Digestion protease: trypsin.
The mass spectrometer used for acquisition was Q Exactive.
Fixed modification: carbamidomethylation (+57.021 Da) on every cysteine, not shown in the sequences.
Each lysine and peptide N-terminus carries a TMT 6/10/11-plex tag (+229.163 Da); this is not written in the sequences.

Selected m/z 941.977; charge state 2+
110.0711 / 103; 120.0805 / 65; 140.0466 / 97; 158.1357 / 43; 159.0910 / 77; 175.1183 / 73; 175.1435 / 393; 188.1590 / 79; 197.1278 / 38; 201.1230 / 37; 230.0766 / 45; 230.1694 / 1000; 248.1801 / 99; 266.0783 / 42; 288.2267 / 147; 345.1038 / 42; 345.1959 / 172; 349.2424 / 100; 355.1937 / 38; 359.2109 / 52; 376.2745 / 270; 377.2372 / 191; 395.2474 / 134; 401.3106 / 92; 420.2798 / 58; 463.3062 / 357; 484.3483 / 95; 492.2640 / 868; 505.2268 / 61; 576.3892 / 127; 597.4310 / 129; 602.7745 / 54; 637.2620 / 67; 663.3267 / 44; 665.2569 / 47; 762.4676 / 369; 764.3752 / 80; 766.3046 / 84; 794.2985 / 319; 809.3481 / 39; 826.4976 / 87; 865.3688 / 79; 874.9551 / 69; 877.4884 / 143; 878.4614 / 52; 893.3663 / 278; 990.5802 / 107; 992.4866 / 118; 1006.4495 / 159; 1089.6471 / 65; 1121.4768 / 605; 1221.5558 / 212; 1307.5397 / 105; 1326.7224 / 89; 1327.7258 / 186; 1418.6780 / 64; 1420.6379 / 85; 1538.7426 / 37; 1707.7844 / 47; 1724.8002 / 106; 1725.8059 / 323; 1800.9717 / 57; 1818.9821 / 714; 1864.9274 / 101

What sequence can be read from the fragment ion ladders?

The 2+ precursor ion, m/z 941.977, has neutral mass 1881.939 Da.

The y series is read from the C-terminus and starts from water plus a proton (19.018):
y1 376.2745: +357.2567 = K(+229.16)
y2 463.3062: +87.0317 = S
y3 576.3892: +113.0830 = L/I
y4 762.4676: +186.0784 = W
y5 877.4884: +115.0208 = D
y6 990.5802: +113.0918 = L/I
y7 1089.6471: +99.0669 = V
y? 1538.7426: +449.0955 = residues left unassigned
What remains between the final y ion and the whole peptide (MH+)? 344.20 = D with the terminal +229.16

b series read N-terminus first; origin at a proton (1.007):
b1 345.1959: +344.1886 = D with the terminal +229.16
b2 505.2268: +160.0309 = C(+57.02)
b3 665.2569: +160.0301 = C(+57.02)
b4 794.2985: +129.0416 = E
b5 893.3663: +99.0678 = V
b6 1006.4495: +113.0832 = L/I
b7 1121.4768: +115.0273 = D
b9 1420.6379: +299.1611 = possibly L/I + W
Beyond the last b ion, up to the whole peptide (MH+, less water): 444.30 = possibly K(+229.16) + S

The peptide in the match is DCCEVIDWISK, at 1881.937 Da by calculation. The masses do not tell L from I, so that choice is not read from the ladders.

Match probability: 0.99
What each peak is: 159.0910 -> Imm-W; 230.1694 -> tag ion; 345.1959 -> b1; 376.2745 -> y1; 463.3062 -> y2; 505.2268 -> b2; 576.3892 -> y3; 637.2620 -> a3; 665.2569 -> b3; 762.4676 -> y4; 766.3046 -> a4; 794.2985 -> b4; 865.3688 -> a5; 877.4884 -> y5; 893.3663 -> b5; 990.5802 -> y6; 1006.4495 -> b6; 1089.6471 -> y7; 1121.4768 -> b7; 1420.6379 -> b9; 1538.7426 -> y10